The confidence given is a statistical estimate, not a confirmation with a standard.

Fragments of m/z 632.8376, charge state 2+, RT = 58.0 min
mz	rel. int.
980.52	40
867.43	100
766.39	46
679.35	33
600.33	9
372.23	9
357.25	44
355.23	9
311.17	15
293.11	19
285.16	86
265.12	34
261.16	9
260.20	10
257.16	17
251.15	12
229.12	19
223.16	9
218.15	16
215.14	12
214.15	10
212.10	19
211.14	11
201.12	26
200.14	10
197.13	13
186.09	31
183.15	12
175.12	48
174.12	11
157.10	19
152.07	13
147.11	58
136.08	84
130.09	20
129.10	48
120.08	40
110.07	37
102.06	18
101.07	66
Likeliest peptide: VGQITSGAYNVR - 99%
PTMs: none | Calculated monoisotopic mass: 1263.6571 Da | Precursor mass error: +2.8 ppm | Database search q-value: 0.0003 | Protein match: Dimethylglycine dehydrogenase, mitochondrial (CELE_Y37E3.17, A0A486WWC6) | Residues: 786-797 | Residues whose order the peaks leave open: V1-G2, G7-V11
Peak identities: 101.07 = Imm-Q, 129.10 = a2+, 136.08 = Imm-Y, 157.10 = b2+, 175.12 = y1+, 186.09 = internal-GQ, 197.13 = internal-IT-H2O, 215.14 = internal-IT, 257.16 = a3+, 285.16 = b3+, 679.35 = y6+, 766.39 = y7+, 867.43 = y8+, 980.52 = y9+

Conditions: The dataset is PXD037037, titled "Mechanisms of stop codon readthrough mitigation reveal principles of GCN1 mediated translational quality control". The study covers Caenorhabditis elegans and Homo sapiens. The proteins had been digested by trypsin. The instrument was Q Exactive HF, and the fragmentation method was HCD.